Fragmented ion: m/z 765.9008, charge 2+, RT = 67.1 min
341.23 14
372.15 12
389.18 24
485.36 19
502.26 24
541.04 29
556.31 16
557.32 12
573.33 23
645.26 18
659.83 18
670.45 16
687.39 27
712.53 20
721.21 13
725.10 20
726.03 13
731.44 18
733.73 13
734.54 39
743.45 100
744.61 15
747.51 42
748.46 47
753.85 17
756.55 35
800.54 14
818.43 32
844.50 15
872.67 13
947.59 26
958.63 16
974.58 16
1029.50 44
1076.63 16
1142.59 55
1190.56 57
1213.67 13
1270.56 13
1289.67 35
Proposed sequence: [Carbamidomethyl]-LAVNEM[Oxidation]LNAIQNK
Estimated confidence: likely, 75%
Peak assignments:
y3	389.18
y4	502.26
y5	573.33
y6	687.39
y7	800.54
y8	947.59
y9	1076.63
y10	1190.56
y11	1289.67
y11²⁺	645.26
b3	341.23
b6	731.44
b7	844.50
b9	1029.50
b10	1142.59
b11	1270.56
y3-NH3	372.15
y4-NH3	485.36
y6-NH3	670.45
a5 or y5-NH3	556.31
prec-H2O²⁺	756.55

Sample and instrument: Species: Staphylococcus aureus subsp. aureus str. Newman. The protease used was trypsin. Fragment ions were generated by CID. Fragments were measured at unit resolution, so match them within 0.5 m/z.